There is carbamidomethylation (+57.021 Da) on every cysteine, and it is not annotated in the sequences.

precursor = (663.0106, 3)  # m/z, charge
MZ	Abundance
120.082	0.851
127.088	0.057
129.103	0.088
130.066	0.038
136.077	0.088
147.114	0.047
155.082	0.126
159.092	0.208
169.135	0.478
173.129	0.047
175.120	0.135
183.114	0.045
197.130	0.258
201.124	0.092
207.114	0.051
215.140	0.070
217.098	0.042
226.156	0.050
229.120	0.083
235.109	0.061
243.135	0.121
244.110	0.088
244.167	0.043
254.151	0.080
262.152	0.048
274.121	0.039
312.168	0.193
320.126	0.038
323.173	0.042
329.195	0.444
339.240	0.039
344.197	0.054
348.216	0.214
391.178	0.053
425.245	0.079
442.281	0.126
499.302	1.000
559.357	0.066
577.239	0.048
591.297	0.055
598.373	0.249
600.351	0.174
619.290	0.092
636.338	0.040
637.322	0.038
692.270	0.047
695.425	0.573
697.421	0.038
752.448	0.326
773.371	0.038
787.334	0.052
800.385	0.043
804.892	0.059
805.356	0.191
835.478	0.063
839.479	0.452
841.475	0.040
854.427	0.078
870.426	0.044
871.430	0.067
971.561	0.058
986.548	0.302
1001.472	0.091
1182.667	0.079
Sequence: LDFGWGEPVFSGPVGLPGR [99%]
Modified residues: none; Precursor mass error: +5.0 ppm; Matched intensity: 79%; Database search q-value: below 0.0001; Order not shown by the fragments: L1-D2, F3-W5, G6-E7, P8-V9, P17-G18
Peak labels: 175.120 = y1+, 329.195 = y3+, 442.281 = y4+, 499.302 = y5+, 598.373 = y6+, 695.425 = y7+, 348.216 = y7++, 752.448 = y8+, 839.479 = y9+, 986.548 = y10+, 1182.667 = y12+, 229.120 = b2+, 619.290 = b5+, 805.356 = b7+, 1001.472 = b9+, 312.168 = y3-NH3+, 201.124 = a2+, 591.297 = a5+, 127.088 = int GP-CO, 155.082 = int GP, 169.135 = int PV-CO, 197.130 = int PV, 207.114 = int FS-CO, 217.098 = int FS-H2O, 235.109 = int FS, 244.110 = int GW, 254.151 = int GPV, 320.126 = int DFG, 344.197 = int PVF, 391.178 = int FGW, 120.082 = imm F, 159.092 = imm W

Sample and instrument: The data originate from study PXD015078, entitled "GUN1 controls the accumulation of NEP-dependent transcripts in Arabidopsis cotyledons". The specimen is from Arabidopsis thaliana. Proteins were proteolysed with trypsin. Data acquired on Q Exactive.